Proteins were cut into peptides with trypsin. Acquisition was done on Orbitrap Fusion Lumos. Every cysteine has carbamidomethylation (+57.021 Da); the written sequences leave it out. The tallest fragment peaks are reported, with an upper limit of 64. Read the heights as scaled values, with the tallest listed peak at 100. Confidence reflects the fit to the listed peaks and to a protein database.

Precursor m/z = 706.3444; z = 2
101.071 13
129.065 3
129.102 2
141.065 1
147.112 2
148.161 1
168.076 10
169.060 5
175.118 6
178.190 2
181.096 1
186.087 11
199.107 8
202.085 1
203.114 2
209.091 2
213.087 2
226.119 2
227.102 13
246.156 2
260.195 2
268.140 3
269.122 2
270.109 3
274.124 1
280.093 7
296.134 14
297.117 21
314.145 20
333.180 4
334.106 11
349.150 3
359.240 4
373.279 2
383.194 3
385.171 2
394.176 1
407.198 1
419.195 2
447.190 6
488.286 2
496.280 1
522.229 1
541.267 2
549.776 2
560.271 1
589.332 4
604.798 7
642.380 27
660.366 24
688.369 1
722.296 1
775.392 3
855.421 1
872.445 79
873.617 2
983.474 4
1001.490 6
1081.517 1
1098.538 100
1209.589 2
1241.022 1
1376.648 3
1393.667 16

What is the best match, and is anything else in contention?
{"QGQPEPDATELAR": "99%"}

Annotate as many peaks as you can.
175.118 y1
246.156 y2
359.240 y3
488.286 y4
589.332 y5
660.366 y6
775.392 y7
872.445 y8
1001.490 y9
1098.538 y10
549.776 y10^2+
186.087 b2
314.145 b3
855.421 y8-17
983.474 y9-18
1081.517 y10-17
541.267 y10-17^2+
1209.589 y11-17
604.798 y11-18^2+
168.076 b2-18
169.060 b2-17
296.134 b3-18
297.117 b3-17
394.176 b4-17
522.229 b5-18
101.071 a1
199.107 int PE-28
209.091 int PE-18
213.087 int PD
226.119 int QP
227.102 int PE
385.171 int PDAT